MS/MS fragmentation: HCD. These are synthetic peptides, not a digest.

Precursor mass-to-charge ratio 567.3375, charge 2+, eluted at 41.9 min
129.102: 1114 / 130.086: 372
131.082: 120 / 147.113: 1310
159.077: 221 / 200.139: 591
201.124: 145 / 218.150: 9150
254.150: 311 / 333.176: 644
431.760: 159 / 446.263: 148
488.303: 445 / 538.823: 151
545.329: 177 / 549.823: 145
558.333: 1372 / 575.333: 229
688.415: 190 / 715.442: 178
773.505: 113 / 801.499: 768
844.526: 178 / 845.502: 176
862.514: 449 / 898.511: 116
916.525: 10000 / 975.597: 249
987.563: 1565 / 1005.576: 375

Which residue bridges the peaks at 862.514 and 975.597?
The distance between the peaks is 113.083, which fits the residue mass of leucine or isoleucine (L/I), 113.084.

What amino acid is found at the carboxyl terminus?
Lysine, i.e. K.

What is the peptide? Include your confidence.
GTLFRLLDAK
Probability correct: 0.99

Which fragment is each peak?
b8	916.525
y2	218.150
b9	987.563
parent-H2O++	558.333
y1	147.113
y1-H2O	129.102
b7	801.499
y3	333.176
y2-H2O	200.139
y7	862.514
y8++	488.303
y1-NH3	130.086
b3-H2O	254.150
y8	975.597
b5	575.333
b2	159.077
b6	688.415
y6	715.442
y7++	431.760
y9++	538.823
y4	446.263
y2-NH3	201.124
a2	131.082
b8-H2O	898.511
a7	773.505

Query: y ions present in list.
y1, y2, y3, y4, y6, y7, y8 and y9.

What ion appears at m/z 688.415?
Peak at m/z 688.415, assigned b6: the first 6 residues (GTLFRL), charge 1+.

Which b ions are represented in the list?
b2, b5, b6, b7, b8 and b9.